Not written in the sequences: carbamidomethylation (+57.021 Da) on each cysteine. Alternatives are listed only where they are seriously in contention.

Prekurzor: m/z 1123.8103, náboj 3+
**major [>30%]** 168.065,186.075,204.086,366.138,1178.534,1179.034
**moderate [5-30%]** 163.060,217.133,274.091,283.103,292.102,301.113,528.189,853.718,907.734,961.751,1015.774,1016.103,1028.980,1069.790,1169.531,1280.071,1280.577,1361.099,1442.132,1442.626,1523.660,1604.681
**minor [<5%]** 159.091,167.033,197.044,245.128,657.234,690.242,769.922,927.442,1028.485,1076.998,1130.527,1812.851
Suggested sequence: unidentified
Measured neutral mass: 3368.409 Da

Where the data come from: Proteins were proteolysed with trypsin. The data were collected using HCD fragmentation.